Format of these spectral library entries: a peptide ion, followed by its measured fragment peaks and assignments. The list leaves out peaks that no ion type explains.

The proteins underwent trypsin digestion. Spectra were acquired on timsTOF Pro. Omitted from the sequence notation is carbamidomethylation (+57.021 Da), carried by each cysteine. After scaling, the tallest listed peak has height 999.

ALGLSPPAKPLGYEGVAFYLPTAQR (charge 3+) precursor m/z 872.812
2175.151 999 [y20]
572.313 967 [y5]
2262.180 771 [y21]
848.460 554 [y7]
995.528 554 [y8]
1066.570 517 [y9]
685.398 507 [y6]
1621.896 481 [b17]
1088.080 475 [y20²⁺]
1451.789 422 [b15]
1550.855 346 [b16]
811.450 248 [b17²⁺]
1932.021 223 [b19]
1522.854 184 [a16]
442.265 183 [b5]
1768.955 173 [b18]
2432.296 168 [y23]
2045.110 154 [b20]
2078.099 113 [y19]
414.269 96 [a5]
697.892 83 [b14²⁺]
1593.899 81 [a17]
242.148 71 [b3]
1039.550 66 [y19²⁺]
327.236 66 [a4]
394.244 65 [int PPAK]
355.232 55 [b4]
707.409 46 [b8]
1781.934 45 [y16]
802.451 45 [b17-H2O²⁺]
891.462 38 [y16²⁺]
1265.720 31 [b13]
424.259 31 [b5-H2O]
539.320 28 [b6]
475.259 28 [y4]
343.201 25 [y6²⁺]
382.177 23 [int AFY]
Probability: 99%